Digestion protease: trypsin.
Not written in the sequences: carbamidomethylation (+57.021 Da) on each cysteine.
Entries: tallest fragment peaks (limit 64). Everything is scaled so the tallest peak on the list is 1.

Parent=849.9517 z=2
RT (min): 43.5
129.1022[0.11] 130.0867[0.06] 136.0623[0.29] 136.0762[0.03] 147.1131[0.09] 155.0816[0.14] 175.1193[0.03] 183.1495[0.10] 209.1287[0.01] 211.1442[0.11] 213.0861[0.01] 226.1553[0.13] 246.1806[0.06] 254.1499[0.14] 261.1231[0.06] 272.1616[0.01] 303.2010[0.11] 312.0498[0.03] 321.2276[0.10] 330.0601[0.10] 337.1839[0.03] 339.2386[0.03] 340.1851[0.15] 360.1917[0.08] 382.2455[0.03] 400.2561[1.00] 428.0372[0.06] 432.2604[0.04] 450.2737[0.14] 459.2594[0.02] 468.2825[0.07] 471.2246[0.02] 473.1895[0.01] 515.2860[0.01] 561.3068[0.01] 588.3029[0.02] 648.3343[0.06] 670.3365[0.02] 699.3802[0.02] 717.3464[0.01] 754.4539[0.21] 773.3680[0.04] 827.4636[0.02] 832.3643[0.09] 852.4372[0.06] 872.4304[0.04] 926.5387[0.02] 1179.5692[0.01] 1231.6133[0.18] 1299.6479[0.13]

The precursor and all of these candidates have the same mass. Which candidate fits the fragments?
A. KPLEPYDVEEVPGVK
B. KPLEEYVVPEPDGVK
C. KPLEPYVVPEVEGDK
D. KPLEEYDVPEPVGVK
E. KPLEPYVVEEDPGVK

Final answer: E, KPLEPYVVEEDPGVK. b and y ions matched: 9 for A, 8 for B, 9 for C, 7 for D and 14 for E.

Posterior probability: 99%
Fragment annotation:
147.1131 → y1
246.1806 → y2
303.2010 → y3
400.2561 → y4
515.2860 → y5
773.3680 → y7
872.4304 → y8
1231.6133 → y11
226.1553 → b2
339.2386 → b3
468.2825 → b4
827.4636 → b7
926.5387 → b8
1299.6479 → b11
129.1022 → y1-18
130.0867 → y1-17
382.2455 → y4-18
209.1287 → b2-17
321.2276 → b3-18
450.2737 → b4-18
155.0816 → internal PG
183.1495 → internal PL-28
211.1442 → internal PL
213.0861 → internal DP
254.1499 → internal PGV
261.1231 → internal PY
340.1851 → internal PLE
360.1917 → internal PYV
459.2594 → internal PYVV
473.1895 → internal VEED
588.3029 → internal PYVVE
717.3464 → internal PYVVEE
136.0762 → Imm-Y